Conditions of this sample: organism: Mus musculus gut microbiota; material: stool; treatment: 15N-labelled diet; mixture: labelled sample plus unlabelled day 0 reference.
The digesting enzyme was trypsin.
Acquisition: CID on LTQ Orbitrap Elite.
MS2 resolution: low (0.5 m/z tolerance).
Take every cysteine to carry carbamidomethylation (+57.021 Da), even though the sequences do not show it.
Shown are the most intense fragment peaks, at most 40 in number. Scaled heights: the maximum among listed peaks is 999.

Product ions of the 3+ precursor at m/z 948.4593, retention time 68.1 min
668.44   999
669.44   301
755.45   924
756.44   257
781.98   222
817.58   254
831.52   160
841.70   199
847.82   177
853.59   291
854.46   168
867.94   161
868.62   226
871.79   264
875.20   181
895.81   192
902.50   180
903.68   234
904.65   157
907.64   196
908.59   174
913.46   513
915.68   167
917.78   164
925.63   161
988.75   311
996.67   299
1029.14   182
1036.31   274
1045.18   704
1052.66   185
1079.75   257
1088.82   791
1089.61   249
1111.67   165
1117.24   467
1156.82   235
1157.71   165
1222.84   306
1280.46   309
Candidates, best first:
* GLDPEVELFRGESSDTDAGLSPGIEPR (fairly high)
Modifications: none
Cleavages seen: 8 of 26
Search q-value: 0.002
Marked peaks:
y6 668.44
y7 755.45
y8 868.62
y9 925.63
y10 996.67
y11 1111.67
y20++ 1052.66
y21++ 1117.24
b19++ 988.75
b20++ 1045.18
b21++ 1088.82
y9-H2O 907.64
b17-H2O++ 915.68
b20-H2O++ 1036.31
b21-H2O++ 1079.75
b8 or y24+++ 853.59
b23-H2O++ or b10 1156.82
y6 M+1 669.44
y7 M+1 756.44